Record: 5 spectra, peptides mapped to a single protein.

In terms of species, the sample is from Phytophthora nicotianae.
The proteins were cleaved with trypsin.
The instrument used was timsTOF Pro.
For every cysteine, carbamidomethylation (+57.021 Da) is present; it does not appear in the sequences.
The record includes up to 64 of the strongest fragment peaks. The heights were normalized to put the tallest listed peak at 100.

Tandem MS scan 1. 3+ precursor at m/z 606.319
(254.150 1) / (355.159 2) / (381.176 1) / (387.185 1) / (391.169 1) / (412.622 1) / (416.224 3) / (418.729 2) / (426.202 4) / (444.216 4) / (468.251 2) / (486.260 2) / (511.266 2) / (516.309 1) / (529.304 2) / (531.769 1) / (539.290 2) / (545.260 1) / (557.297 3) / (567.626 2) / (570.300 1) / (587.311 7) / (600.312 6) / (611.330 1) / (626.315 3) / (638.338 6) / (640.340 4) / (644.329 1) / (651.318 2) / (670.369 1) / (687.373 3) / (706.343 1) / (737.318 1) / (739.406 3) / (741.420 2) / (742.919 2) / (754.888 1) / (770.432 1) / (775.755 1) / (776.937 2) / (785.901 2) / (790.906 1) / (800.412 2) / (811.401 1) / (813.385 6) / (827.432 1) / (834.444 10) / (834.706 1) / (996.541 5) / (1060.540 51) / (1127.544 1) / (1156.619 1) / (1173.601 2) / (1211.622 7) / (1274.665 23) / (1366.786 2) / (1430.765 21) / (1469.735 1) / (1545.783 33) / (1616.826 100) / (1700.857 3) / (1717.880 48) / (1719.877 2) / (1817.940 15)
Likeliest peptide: VTADGVTIPEPVKM[Oxidation]DTK - almost certain
Annotation:
y7: 834.444
y9: 1060.540
y10: 1173.601
y10++: 587.311
y11: 1274.665
y12++: 687.373
y13: 1430.765
y14: 1545.783
y15: 1616.826
y16: 1717.880
b4: 387.185
b5: 444.216
b7: 644.329
y9-CH4SO: 996.541
y15-NH3++: 800.412
y16-NH3: 1700.857
b3-H2O: 254.150
b5-H2O: 426.202
b7-H2O: 626.315
b8-H2O: 739.406
precursor-H2O+++: 600.312
KM[Oxidation]D internal: 391.169

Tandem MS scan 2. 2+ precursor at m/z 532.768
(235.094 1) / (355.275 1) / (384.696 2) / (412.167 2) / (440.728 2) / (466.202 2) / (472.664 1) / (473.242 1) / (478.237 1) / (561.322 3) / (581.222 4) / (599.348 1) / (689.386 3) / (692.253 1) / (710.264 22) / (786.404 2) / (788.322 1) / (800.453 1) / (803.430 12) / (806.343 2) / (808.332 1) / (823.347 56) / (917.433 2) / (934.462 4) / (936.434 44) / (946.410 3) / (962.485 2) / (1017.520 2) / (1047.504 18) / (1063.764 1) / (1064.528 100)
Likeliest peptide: KLLEDCMR - almost certain
Annotation:
y3: 466.202
y4: 581.222
y5: 710.264
y6: 823.347
y7: 936.434
b3: 355.275
b5: 599.348
y5-H2O: 692.253
precursor: 1064.528

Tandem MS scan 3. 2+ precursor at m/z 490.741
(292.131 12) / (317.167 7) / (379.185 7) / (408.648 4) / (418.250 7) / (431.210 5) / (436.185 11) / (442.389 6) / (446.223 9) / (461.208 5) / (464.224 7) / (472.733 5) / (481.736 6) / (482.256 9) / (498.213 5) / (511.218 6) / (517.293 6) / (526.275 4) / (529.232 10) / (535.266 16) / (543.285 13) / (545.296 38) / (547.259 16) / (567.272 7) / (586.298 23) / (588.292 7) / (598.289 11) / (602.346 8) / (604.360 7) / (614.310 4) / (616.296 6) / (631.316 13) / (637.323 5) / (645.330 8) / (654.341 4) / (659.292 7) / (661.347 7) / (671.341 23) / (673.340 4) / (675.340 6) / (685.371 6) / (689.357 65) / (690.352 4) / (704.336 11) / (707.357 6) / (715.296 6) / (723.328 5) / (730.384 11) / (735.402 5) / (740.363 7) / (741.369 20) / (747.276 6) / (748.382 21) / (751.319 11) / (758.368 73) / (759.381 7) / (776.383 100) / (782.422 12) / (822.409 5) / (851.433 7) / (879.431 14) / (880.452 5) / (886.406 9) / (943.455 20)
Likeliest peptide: TKSEVGSSW - almost certain
Annotation:
y2: 292.131
y4: 436.185
y7: 751.319
y8: 879.431
b4: 446.223
b5: 545.296
b7: 689.357
b8: 776.383
y8-H2O++: 431.210
b7-H2O: 671.341
b8-H2O: 758.368
precursor-H2O++: 481.736

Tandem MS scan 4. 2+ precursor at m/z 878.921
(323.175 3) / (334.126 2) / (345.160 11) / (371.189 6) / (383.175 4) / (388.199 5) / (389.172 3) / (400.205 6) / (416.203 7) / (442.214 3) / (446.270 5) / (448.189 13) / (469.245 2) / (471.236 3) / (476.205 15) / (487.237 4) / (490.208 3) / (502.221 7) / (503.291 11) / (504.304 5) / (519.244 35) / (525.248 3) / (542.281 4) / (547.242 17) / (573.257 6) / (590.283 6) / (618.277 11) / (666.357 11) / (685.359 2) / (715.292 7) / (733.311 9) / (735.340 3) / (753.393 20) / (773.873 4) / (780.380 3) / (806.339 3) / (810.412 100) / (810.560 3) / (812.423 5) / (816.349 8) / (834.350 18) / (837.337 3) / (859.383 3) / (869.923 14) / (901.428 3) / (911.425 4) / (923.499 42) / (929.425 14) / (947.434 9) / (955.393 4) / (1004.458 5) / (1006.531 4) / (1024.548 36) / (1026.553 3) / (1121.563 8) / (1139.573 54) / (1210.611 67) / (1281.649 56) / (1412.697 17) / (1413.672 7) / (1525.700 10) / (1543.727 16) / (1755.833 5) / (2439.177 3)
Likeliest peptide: GGVMMAADTLGSYGSLAR - almost certain
Annotation:
y4: 446.270
y5: 503.291
y6: 666.357
y7: 753.393
y8: 810.412
y9: 923.499
y10: 1024.548
y11: 1139.573
y12: 1210.611
y13: 1281.649
y14: 1412.697
y15: 1543.727
b4: 345.160
b5: 476.205
b6: 547.242
b7: 618.277
b8: 733.311
b9: 834.350
b10: 947.434
b11: 1004.458
y10-H2O: 1006.531
y11-H2O: 1121.563
y15-H2O: 1525.700
b8-H2O: 715.292
b9-H2O: 816.349
b10-H2O: 929.425
a6: 519.244
a7: 590.283
precursor-H2O++: 869.923
MMA internal: 334.126

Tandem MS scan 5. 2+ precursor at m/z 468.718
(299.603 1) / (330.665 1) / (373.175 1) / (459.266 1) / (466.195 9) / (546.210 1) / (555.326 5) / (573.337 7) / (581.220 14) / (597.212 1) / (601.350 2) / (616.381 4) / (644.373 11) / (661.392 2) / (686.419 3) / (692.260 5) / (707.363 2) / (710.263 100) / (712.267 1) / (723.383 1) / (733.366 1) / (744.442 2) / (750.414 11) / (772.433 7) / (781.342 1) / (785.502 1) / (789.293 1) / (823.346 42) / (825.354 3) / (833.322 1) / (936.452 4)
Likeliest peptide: LLEDCMR - almost certain
Annotation:
y3: 466.195
y4: 581.220
y5: 710.263
y6: 823.346
y5-H2O: 692.260

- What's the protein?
  Proteasome subunit beta (AM587_10010161, W2MSG2).

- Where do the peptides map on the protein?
  GGVMMAADTLGSYGSLAR (24-41), KLLEDCMR (173-180), LLEDCMR (174-180), VTADGVTIPEPVKMDTK (198-214), TKSEVGSSW (223-231).

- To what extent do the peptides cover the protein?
  The coverage comes to 52 of 231 residues, or 23%.